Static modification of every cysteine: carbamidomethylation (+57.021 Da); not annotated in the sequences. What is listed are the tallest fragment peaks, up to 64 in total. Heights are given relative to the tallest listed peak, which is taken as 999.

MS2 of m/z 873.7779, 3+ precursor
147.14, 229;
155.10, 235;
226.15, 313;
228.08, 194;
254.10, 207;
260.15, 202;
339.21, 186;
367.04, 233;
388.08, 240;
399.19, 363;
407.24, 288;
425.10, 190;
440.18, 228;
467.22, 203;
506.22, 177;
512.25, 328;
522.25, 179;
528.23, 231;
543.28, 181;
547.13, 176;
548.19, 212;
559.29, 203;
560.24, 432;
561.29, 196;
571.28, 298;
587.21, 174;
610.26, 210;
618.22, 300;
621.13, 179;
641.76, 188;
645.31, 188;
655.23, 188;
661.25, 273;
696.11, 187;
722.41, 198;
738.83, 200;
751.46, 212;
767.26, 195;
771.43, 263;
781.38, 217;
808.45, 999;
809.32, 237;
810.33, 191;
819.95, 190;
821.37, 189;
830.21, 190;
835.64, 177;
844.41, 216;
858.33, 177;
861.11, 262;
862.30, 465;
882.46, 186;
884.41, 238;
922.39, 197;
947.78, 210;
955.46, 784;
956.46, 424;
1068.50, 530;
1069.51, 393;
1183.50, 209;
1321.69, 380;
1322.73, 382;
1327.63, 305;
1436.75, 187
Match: LGNNICVQGNIDPGVLFGSQEFIK
Probability correct: 99%
Elemental formula: C116H183N31O36S | Theoretical neutral mass: 2618.3163 Da | Precursor mass error: -1.7 ppm | Explained intensity: 41% | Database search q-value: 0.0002 | Source protein: Uroporphyrinogen decarboxylase (hemE, Q114U6) | Residues: 281-304 | Taxon: Trichodesmium erythraeum | Observed mass: 2618.312 Da
Assignments: y1 = 147.14, y2 = 260.15, y3 = 407.24, y6 = 751.46, y7 = 808.45, y8 = 955.46, y9 = 1068.50, y12 = 1321.69, y12²⁺ = 661.25, y13 = 1436.75, y16²⁺ = 861.11, b4 = 399.19, b5 = 512.25, b7 = 771.43, b11 = 1183.50, b6-NH3 = 655.23, b8-NH3 = 882.46, y7 iso1 = 809.32, y9 iso1 = 1069.51, y12 iso1 = 1322.73

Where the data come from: Source species: Trichodesmium erythraeum IMS101. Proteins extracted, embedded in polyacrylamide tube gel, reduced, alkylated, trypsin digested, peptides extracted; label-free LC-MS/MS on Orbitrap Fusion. Digested with trypsin. Data acquired on Orbitrap Fusion. The fragment scans are low resolution (about ±0.5 m/z).